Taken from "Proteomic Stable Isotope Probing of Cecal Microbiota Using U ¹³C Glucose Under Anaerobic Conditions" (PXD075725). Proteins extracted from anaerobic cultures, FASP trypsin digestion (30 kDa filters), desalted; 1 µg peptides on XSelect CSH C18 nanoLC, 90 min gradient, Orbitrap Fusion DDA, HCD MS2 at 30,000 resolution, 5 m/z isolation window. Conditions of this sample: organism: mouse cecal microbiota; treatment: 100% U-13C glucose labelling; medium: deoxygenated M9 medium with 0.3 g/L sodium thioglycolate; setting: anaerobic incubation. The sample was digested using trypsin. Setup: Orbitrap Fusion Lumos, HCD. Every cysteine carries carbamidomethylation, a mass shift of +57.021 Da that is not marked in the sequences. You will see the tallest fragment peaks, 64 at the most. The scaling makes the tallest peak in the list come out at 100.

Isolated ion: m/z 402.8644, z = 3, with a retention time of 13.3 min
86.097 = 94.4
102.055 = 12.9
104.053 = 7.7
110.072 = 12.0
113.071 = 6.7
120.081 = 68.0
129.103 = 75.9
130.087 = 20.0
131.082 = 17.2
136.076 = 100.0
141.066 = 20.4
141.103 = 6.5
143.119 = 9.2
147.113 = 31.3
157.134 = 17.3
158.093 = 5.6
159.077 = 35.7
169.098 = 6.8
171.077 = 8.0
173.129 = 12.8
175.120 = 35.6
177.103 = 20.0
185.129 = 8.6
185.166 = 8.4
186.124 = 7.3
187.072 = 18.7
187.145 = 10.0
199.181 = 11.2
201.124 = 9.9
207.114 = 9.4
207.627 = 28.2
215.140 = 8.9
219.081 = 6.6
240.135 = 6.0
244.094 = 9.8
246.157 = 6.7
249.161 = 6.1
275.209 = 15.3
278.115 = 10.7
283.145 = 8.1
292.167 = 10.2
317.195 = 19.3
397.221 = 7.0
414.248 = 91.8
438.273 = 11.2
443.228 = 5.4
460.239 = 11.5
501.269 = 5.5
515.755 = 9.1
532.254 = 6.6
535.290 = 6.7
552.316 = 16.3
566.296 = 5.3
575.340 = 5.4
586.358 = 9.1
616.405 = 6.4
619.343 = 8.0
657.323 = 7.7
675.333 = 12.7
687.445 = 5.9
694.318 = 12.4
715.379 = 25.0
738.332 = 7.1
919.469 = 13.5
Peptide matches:
1. TGEGFYNYKK	almost certain
Molecular formula: C56H79N13O17
Calculated monoisotopic mass: 1205.5717 Da
Precursor error: -0.3 ppm
Explained intensity: 44%
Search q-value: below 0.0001
Precursor neutral mass: 1205.571 Da
Stretches of unproven order: T1-G2, G4-F5
Labelled peaks:
102.055  imm(E)
120.081  imm(F)
129.103  y1-H2O
130.087  y1-NH3
131.082  a2
136.076  imm(Y)
141.066  b2-H2O
147.113  y1
159.077  b2
244.094  internal-GEG
275.209  y2
438.273  y3
460.239  y7²⁺
515.755  y8-H2O²⁺
535.290  y4-NH3
552.316  y4
715.379  y5
919.469  y7